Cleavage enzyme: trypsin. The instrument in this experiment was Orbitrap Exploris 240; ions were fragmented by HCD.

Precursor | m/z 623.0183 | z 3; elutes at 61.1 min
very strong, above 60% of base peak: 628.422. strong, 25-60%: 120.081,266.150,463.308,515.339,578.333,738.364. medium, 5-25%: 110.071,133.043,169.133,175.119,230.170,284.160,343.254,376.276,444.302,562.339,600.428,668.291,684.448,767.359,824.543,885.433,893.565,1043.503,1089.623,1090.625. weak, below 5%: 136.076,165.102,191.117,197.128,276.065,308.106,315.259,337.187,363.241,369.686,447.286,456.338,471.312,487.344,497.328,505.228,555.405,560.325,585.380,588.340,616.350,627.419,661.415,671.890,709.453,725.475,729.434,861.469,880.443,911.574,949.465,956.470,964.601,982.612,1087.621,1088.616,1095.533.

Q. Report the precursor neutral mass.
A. Result 1866.033 Da; calc: (m/z − 1.00728) × 3.

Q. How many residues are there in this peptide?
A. Residues: 13.

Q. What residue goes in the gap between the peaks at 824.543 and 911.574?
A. The interval measures 87.031 and matches serine (S), residue mass 87.032.

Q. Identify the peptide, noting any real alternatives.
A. (tmt)-LTAIPVSAFC(cam)DSK(tmt) (confidence 99%)

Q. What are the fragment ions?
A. 376.276 = y1; 463.308 = y2; 578.333 = y3; 738.364 = y4; 369.686 = y4^2; 885.433 = y5; 956.470 = y6; 1043.503 = y7; 343.254 = b1; 444.302 = b2; 515.339 = b3; 628.422 = b4; 725.475 = b5; 824.543 = b6; 911.574 = b7; 982.612 = b8; 560.325 = y3-H2O; 497.328 = b3-H2O; 893.565 = b7-H2O; 964.601 = b8-H2O; 315.259 = a1; 487.344 = a3; 600.428 = a4; 169.133 = internal PV-CO; 197.128 = internal PV; 266.150 = internal PVS-H2O; 276.065 = internal C(cam)D; 284.160 = internal PVS; 308.106 = internal FC(cam); 120.081 = Imm-F; 133.043 = Imm-C(cam); 230.170 = whole tag

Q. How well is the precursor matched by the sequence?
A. The calculated m/z equals 623.0182; accordingly, the error equals +0.2 ppm.